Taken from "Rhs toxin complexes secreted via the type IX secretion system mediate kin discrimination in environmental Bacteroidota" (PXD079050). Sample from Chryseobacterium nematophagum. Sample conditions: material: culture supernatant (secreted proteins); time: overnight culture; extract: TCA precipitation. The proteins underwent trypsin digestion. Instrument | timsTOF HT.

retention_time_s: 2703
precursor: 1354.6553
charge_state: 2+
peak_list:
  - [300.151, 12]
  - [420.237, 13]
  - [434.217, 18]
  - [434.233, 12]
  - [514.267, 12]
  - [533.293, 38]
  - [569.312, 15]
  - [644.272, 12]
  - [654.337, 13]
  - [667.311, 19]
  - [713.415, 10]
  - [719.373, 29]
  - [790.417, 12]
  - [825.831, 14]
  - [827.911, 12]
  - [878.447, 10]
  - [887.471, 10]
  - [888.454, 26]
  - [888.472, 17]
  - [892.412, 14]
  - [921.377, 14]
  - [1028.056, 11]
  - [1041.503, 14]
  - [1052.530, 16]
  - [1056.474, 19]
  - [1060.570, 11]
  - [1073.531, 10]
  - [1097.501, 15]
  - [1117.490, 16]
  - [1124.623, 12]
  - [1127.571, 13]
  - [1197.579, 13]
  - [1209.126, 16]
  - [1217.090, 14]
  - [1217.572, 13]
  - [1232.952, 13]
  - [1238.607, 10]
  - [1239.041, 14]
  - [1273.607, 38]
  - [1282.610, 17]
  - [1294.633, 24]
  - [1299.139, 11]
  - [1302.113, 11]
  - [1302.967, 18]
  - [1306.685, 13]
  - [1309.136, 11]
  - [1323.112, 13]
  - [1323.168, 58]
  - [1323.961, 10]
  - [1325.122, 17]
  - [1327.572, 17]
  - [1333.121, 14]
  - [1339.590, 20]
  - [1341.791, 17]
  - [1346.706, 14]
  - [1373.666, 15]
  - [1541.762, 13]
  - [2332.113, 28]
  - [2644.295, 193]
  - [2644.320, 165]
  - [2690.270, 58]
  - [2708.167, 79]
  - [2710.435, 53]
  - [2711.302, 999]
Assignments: 434.217 = y4, 533.293 = y5 +V, 719.373 = y6 +W, 790.417 = y7 +A, 887.471 = y8 +P, 667.311 = b6-18
Potential peptides: {"YLTSYGIEQM[Oxidation]VNKDYPAWVEASK": "60%"}